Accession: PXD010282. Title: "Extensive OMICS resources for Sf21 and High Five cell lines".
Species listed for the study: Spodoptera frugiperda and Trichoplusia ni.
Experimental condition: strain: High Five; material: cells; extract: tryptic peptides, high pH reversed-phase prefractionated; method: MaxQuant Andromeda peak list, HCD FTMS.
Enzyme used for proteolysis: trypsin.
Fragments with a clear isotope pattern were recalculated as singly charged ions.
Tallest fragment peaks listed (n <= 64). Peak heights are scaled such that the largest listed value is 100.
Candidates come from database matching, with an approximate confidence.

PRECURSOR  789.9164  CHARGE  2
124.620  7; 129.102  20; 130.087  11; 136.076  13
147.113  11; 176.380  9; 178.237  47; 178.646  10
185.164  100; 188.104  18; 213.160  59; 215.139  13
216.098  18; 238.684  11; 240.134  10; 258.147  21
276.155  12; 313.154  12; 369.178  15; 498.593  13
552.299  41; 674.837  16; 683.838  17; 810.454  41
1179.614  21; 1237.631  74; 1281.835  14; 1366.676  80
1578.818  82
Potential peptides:
1. VLEGEEEKLYLEK (90%)
Chemical formula: C71H115N15O25
Precursor error: -0.4 ppm
Backbone bonds with an ion: 5 of 12
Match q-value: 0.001
Source protein: La protein homolog (LOC113506909, A0A7E5WXI8)
Location: 317-329
Order taken from the database: V1-L2, G4-L9, Y10-L11
Assigned peaks: 129.102 [y1-18]; 130.087 [y1-17]; 136.076 [imm. Y]; 147.113 [y1]; 185.164 [a2]; 213.160 [b2]; 258.147 [y2-18]; 276.155 [y2]; 552.299 [y4]; 674.837 [y11-18^2]; 683.838 [y11^2]; 1237.631 [y10]; 1366.676 [y11]; 1578.818 [precursor]